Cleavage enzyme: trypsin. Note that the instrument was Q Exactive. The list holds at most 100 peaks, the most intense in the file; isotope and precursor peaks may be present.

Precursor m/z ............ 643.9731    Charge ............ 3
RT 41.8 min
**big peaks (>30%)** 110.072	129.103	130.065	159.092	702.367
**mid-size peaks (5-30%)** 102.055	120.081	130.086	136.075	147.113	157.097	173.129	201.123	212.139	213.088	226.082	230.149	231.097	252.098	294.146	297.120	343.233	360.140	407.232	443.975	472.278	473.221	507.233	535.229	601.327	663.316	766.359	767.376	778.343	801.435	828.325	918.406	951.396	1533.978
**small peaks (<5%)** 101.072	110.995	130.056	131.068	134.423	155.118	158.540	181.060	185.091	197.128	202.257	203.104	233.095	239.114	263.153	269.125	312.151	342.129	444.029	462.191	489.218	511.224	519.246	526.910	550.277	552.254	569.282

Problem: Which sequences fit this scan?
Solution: (pyro)-QNATHKDWTVTEELM(ox)K
Confidence: almost certain

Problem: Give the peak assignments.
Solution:
147.11 → y1 +K
294.15 → y2 +M(ox)
407.23 → y3 +L
766.36 → y6 +TEE
226.08 → b2 +(pyro)-QN
297.12 → b3 +A
535.23 → b5 +TH
663.32 → b6 +K
778.34 → b7 +D
129.10 → y1-H2O
130.09 → y1-NH3
230.15 → y2-CH4SO
343.23 → y3-CH4SO
472.28 → y4-CH4SO
519.25 → y4-NH3
702.37 → y6-CH4SO
801.44 → y7-CH4SO
269.13 → a3
507.23 → a5
342.13 → TEE-H2O internal
360.14 → TEE internal
473.22 → TEEL internal
101.07 → immonium Q
102.06 → immonium E
110.07 → immonium H
159.09 → immonium W